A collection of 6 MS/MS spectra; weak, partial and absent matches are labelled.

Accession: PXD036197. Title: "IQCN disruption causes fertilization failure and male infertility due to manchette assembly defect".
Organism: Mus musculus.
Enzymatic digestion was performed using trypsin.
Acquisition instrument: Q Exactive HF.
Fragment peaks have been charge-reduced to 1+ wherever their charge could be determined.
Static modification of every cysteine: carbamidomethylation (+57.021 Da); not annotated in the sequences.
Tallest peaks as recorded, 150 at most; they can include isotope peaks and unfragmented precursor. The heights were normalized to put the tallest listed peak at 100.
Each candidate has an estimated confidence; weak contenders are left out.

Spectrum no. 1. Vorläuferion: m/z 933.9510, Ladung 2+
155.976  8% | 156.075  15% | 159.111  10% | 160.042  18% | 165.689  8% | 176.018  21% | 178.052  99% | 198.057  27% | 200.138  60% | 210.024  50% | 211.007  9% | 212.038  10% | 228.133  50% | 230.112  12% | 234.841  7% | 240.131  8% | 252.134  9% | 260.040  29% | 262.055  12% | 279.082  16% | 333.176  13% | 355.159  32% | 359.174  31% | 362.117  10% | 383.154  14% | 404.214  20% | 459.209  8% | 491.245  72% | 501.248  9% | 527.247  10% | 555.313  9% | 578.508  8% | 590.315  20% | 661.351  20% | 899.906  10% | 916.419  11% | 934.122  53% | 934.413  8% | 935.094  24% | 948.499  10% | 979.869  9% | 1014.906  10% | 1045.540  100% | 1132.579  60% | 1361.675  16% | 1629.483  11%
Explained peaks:
200.138,a2
228.133,b2
230.112,internal TQ
279.082,internal MM(ox)
333.176,y3
359.174,b3
404.214,y4
491.245,y5
555.313,internal PSSLAV
590.315,y6
661.351,y7
948.499,y10
1045.540,y11
1132.579,y12
1361.675,y14
First choice: NIMM(ox)TQSPSSLAVSAGEK (99%)
Modifications: oxidation on M4

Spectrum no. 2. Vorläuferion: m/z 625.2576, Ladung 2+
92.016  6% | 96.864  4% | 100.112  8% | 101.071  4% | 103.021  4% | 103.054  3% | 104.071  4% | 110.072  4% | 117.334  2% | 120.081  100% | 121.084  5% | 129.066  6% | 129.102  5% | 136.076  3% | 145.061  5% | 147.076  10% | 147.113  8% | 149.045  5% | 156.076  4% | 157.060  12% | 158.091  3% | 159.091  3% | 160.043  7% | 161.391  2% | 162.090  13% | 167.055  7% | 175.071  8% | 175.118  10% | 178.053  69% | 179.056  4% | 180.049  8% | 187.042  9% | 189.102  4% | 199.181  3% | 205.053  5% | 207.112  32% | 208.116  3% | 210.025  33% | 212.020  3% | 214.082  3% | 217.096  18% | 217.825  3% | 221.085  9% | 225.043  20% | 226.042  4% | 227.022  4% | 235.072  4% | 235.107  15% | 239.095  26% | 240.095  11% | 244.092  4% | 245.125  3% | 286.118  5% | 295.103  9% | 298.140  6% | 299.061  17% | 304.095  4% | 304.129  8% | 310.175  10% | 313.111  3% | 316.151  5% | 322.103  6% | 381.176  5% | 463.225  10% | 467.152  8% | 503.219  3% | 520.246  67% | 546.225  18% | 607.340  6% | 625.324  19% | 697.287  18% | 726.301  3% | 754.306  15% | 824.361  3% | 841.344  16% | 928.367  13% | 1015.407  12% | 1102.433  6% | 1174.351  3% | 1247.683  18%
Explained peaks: no assignments
First choice: no confident match

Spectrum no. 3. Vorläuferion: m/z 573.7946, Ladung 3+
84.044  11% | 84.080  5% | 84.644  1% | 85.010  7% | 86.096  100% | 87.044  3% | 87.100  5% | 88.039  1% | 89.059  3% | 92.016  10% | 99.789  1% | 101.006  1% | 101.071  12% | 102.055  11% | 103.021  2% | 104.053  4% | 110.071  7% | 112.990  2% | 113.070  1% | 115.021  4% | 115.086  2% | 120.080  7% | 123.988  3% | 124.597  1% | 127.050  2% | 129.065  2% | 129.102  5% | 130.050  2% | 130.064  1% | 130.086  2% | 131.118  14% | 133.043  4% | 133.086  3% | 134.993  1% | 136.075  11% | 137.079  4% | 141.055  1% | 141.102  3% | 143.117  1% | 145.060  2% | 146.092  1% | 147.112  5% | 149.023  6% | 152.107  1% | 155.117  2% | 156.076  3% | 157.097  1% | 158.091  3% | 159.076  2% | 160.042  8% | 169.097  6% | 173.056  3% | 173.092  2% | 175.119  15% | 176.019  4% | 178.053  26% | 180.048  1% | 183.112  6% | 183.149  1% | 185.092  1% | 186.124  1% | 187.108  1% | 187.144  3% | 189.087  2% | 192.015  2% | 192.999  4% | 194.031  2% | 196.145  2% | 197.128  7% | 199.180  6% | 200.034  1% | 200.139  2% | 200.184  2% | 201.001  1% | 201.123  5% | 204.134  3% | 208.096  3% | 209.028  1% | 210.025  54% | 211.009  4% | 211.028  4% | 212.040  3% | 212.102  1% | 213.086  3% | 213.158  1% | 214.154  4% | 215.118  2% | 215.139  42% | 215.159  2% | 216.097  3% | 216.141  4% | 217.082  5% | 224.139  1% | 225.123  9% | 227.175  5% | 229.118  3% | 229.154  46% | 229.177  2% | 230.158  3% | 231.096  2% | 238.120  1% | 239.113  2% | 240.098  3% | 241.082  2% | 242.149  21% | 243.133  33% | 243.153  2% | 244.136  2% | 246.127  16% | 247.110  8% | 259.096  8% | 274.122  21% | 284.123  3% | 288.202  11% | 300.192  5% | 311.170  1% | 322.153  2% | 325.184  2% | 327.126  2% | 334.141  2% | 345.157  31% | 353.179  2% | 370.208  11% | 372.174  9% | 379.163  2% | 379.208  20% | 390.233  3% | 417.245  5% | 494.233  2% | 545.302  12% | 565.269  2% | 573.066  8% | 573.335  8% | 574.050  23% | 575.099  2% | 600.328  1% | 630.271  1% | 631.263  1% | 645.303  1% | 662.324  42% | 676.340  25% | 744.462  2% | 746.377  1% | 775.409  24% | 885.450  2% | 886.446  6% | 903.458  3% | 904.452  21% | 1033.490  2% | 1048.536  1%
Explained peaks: no assignments
First choice: no reliable match

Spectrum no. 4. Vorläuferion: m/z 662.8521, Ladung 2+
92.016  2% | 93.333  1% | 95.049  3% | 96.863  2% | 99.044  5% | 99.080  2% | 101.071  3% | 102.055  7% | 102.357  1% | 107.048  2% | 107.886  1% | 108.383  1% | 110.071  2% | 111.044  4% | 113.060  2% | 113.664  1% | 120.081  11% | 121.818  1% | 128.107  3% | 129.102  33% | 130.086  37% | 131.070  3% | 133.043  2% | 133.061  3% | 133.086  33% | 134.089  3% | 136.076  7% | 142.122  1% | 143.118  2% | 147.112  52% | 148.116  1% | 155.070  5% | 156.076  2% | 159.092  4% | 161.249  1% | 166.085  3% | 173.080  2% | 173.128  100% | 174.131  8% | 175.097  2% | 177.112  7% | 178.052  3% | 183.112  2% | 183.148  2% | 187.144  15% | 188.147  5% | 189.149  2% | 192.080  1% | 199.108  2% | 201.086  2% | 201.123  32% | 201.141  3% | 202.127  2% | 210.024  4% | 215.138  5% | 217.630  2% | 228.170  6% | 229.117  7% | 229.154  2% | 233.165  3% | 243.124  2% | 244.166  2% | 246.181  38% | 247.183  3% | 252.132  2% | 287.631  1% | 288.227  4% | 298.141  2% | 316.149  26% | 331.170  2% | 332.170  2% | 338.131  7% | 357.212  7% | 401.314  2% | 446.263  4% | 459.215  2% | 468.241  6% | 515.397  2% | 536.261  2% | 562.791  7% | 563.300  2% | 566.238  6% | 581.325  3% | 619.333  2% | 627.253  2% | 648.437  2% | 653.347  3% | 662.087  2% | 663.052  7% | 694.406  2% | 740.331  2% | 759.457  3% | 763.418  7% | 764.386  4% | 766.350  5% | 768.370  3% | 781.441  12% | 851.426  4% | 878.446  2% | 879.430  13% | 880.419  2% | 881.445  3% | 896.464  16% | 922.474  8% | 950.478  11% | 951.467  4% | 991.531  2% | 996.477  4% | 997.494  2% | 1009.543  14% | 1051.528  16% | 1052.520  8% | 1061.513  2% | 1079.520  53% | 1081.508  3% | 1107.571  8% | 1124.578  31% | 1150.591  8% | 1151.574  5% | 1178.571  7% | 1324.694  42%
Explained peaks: no assignments
First choice: no peptide assigned

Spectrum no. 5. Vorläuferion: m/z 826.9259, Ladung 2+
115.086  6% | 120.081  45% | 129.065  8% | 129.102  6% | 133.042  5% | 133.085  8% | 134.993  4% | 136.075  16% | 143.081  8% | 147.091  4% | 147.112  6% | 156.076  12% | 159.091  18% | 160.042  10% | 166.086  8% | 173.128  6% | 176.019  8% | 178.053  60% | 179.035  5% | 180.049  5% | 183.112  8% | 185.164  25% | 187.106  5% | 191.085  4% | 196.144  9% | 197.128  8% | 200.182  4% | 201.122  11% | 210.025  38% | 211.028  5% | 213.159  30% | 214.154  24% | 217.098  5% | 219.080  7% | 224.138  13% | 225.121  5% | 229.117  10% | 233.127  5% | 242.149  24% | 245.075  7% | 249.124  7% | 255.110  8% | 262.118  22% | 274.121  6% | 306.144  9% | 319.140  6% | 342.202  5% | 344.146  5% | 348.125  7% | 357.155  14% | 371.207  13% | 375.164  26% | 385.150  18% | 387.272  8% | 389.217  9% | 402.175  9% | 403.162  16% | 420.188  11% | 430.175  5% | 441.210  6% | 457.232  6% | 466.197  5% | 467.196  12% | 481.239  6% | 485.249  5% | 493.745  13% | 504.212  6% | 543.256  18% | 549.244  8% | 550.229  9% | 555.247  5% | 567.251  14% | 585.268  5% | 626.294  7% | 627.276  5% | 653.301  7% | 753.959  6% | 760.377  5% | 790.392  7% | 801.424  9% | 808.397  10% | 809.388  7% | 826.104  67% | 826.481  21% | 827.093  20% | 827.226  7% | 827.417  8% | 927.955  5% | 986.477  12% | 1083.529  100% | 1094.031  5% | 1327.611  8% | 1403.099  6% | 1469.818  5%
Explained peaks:
185.164,a2
213.159,b2
387.272,y3
493.745,y8++
760.377,y6
986.477,y8
1083.529,y9
1327.611,y11
First choice: VLLDEPPEEEDVLR (60%)

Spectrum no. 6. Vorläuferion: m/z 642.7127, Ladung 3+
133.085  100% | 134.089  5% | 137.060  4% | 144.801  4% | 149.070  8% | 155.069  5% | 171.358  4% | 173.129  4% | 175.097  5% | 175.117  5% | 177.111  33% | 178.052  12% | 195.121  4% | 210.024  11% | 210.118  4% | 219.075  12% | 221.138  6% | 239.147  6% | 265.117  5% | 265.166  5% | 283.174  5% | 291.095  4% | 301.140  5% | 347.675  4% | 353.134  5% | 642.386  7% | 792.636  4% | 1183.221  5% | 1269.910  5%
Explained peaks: no assignments
First choice: none found